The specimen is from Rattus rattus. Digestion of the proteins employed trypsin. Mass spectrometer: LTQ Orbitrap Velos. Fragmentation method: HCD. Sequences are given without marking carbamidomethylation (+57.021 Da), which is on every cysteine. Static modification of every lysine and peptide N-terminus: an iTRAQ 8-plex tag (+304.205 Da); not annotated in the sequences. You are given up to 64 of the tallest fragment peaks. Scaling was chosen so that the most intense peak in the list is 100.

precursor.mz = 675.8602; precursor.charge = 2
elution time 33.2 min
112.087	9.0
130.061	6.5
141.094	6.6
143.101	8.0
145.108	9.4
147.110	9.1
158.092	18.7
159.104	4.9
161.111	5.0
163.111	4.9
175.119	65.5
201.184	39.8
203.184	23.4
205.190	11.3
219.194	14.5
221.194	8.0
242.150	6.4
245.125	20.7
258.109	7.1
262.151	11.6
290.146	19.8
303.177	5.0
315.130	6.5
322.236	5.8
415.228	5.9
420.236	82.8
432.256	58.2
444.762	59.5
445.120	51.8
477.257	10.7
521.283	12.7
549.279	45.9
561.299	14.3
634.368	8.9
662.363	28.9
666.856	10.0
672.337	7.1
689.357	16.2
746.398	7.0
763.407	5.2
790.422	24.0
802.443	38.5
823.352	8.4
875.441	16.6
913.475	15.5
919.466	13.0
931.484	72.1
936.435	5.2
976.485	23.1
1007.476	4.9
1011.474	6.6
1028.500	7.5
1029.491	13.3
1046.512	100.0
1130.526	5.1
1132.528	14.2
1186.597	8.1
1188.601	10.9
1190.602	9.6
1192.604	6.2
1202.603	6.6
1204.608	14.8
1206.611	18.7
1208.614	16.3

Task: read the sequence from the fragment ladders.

In neutral form, the 2+ precursor at m/z 675.8602 has a mass of 1349.706 Da.

y series, C-terminal residue first, counted from water plus a proton (19.018):
y1 175.119: +156.101 = R
y2 262.151: +87.032 = S
y4 432.256: +170.105 = a gap that may be A + V, or G + L/I (this step gives no order)
y5 561.299: +129.043 = E
y6 689.357: +128.058 = Q
y7 802.443: +113.086 = L/I
y8 931.484: +129.041 = E
MH+ - last y ion: 419.23 = D with the terminal +304.21

b series (read from the N-terminus; start 1.007, a proton):
b1 420.236: +419.229 = D with the terminal +304.21
b2 549.279: +129.043 = E
b3 662.363: +113.084 = L/I
b4 790.422: +128.059 = Q
b5 919.466: +129.044 = E
b6 976.485: +57.019 = G
Interval from the last b ion to the full peptide (MH+ less H2O): 356.22 = an unread stretch

Across the two ladders, b 976.485 to the complement of y 262.151: 113.08 = L/I

The match is the peptide DELQEGLSR. Its calculated mass is 1349.709 Da. The steps do not tell L from I, so the letters chosen there are not shown by the ladders.

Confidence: 99%
Fragment ions: 112.09 is Imm-R-NH3, 158.09 is y1-NH3, 175.12 is y1, 242.15 is internal LQ, 245.13 is y2-NH3, 258.11 is internal QE, 262.15 is y2, 315.13 is internal QEG, 415.23 is y4-NH3, 420.24 is b1, 432.26 is y4, 521.28 is a2, 549.28 is b2, 561.30 is y5, 634.37 is a3, 662.36 is b3, 666.86 is precursor-H2O++, 672.34 is y6-NH3, 689.36 is y6, 790.42 is b4, 802.44 is y7, 913.48 is y8-H2O, 919.47 is b5, 931.48 is y8, 976.49 is b6